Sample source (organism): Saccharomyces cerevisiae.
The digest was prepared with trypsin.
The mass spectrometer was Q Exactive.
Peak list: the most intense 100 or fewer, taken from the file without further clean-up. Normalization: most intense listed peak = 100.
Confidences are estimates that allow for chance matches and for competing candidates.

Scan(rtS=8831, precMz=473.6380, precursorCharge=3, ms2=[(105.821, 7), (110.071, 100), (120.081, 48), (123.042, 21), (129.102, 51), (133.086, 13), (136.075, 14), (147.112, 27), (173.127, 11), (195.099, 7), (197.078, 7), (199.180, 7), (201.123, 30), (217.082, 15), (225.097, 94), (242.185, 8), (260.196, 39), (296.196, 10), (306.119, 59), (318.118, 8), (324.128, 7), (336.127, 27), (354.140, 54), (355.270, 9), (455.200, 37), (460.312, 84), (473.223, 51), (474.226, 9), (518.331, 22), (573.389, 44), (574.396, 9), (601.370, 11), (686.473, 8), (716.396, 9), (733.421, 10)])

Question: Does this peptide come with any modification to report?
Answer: None.

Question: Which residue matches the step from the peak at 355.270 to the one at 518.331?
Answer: The gap equals 163.061 and corresponds to tyrosine (Y), which has a residue mass of 163.063.

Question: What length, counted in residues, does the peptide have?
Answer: Residues: 12.

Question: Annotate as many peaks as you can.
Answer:
  147.112 y1
  260.196 y2
  460.312 y4
  573.389 y5
  686.473 y6
  242.185 b2
  355.270 b3
  518.331 b4
  733.421 b6
  129.102 y1-H2O
  601.370 b5-H2O
  716.396 b6-NH3
  136.075 imm(Y)
  574.396 y5 isotope

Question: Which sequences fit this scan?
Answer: KIIYTNLISLLK
Estimated confidence: 0.99

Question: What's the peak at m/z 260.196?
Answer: Ion: y2. m/z: 260.196. Corresponds to the last 2 residues (LK), charge 1+.

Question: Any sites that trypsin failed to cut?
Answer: 1 (after K1).

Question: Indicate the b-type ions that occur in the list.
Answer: b2, b3, b4 and b6.

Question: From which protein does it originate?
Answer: Protein SDA1 (SDA1, P53313), residues 178 to 189.